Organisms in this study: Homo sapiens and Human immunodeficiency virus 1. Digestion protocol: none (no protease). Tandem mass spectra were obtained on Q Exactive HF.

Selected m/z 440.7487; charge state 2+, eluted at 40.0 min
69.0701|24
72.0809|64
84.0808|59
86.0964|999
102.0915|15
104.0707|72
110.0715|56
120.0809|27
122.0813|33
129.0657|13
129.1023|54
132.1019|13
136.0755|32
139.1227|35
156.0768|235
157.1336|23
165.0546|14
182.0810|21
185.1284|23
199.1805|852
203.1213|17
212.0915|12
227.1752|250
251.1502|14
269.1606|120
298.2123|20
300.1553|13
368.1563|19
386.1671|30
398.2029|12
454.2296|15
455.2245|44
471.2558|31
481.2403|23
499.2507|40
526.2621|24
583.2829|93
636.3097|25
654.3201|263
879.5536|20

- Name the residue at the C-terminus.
  The residue is histidine (H).

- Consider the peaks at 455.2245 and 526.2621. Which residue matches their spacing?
  Gap: 71.0376 | Match: alanine (A) | Residue mass: 71.0371

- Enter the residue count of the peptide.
  Residue count: 9.

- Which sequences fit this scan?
  IIAGAGELH
Probability correct: 99%

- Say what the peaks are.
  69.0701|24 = unassigned
72.0809|64 = unassigned
84.0808|59 = unassigned
86.0964|999 = Imm-L/I
102.0915|15 = unassigned
104.0707|72 = unassigned
110.0715|56 = Imm-H
120.0809|27 = unassigned
122.0813|33 = unassigned
129.0657|13 = int AG
129.1023|54 = unassigned
132.1019|13 = unassigned
136.0755|32 = unassigned
139.1227|35 = unassigned
156.0768|235 = y1
157.1336|23 = int IA-CO
165.0546|14 = unassigned
182.0810|21 = unassigned
185.1284|23 = int IA
199.1805|852 = a2
203.1213|17 = unassigned
212.0915|12 = unassigned
227.1752|250 = b2
251.1502|14 = y2-H2O
269.1606|120 = y2
298.2123|20 = b3
300.1553|13 = int GEL
368.1563|19 = unassigned
386.1671|30 = unassigned
398.2029|12 = y3
454.2296|15 = unassigned
455.2245|44 = y4
471.2558|31 = unassigned
481.2403|23 = unassigned
499.2507|40 = unassigned
526.2621|24 = y5
583.2829|93 = y6
636.3097|25 = y7-H2O
654.3201|263 = y7
879.5536|20 = unassigned